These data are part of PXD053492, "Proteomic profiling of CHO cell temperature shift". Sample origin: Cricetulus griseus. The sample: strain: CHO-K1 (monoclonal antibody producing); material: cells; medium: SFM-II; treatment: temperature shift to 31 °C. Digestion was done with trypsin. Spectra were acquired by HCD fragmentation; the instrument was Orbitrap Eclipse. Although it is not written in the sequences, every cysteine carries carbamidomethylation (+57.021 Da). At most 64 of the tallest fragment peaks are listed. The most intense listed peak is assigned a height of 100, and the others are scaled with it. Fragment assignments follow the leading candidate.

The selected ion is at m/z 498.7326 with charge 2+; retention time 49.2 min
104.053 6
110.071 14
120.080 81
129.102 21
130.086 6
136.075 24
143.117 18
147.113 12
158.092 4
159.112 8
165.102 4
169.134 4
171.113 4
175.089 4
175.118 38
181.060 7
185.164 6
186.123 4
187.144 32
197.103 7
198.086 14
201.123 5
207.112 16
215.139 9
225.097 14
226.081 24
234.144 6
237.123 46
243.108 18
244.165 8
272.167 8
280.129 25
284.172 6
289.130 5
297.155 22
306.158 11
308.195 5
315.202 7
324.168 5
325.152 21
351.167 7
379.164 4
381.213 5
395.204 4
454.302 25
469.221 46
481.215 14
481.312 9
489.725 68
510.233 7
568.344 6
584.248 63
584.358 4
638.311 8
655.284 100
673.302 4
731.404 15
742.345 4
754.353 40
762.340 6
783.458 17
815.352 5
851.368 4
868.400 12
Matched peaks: Imm-M 104.053; Imm-Y 136.075; internal VA-28 143.117; y1-17 158.092; internal VA 171.113; y1 175.118; b2-18 225.097; b2-17 226.081; b2 243.108; y2-17 289.130; y2 306.158; b3-18 324.168; b3-17 325.152; b4-18 395.204; y3 469.221; precursor-18(2+) 489.725; b5-18 510.233; y4 584.248; y5 655.284; y6 754.353; y7-17 851.368; y7 868.400
Ranking: {"QNVADYMR": "99%"}
Modified residues: none | Elemental formula: C41H65N13O14S | Calculated mass: 995.4495 Da | Precursor error: +1.2 ppm | Cleavages seen: 7 of 7 | Neutral mass: 995.451 Da